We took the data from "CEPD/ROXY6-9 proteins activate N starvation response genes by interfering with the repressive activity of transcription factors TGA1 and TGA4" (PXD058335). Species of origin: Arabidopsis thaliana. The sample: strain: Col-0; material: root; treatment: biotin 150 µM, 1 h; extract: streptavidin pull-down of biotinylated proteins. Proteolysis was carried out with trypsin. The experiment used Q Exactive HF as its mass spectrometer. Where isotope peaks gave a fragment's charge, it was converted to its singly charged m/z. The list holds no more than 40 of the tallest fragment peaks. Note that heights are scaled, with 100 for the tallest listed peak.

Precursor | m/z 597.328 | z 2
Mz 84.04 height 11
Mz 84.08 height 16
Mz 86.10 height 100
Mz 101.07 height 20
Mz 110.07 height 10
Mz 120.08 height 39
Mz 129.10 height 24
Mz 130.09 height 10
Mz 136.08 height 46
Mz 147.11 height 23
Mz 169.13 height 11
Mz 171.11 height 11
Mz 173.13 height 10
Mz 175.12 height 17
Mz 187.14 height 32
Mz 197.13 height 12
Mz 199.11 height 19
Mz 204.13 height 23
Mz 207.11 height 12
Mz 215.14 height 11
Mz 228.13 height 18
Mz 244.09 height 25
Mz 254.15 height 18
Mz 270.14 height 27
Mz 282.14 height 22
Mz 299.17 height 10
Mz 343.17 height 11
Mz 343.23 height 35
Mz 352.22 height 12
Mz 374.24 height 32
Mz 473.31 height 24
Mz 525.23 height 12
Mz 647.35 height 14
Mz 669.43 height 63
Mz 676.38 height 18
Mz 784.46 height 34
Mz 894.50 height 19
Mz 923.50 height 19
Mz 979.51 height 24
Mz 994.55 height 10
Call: [-17.0265]-QAVQDPVVGLGK
Confidence: very high
Modified residues: cyclisation to pyroglutamate on the N-terminus
Elemental formula: C53H88N14O17
Calculated monoisotopic mass: 1192.6452 Da
Bond coverage: 7 of 11
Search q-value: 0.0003
Measured neutral mass: 1192.641 Da
Peak annotations: 86.10 -> immonium L/I, 669.43 -> y7+, 784.46 -> y8+, 374.24 -> y4+, 244.09 -> int. QD, 473.31 -> y5+, 129.10 -> y1-H2O+, 147.11 -> y1+, 204.13 -> y2+, 282.14 -> b3+, 101.07 -> immonium Q, 894.50 -> y9-H2O+, 254.15 -> a3+, 228.13 -> int. VQ, 84.08 -> immonium K-NH3, 197.13 -> int. PV, 525.23 -> b5+, 84.04 -> a1+, 169.13 -> int. PV-CO, 171.11 -> int. AV, 130.09 -> y1-NH3+, 299.17 -> int. AVQ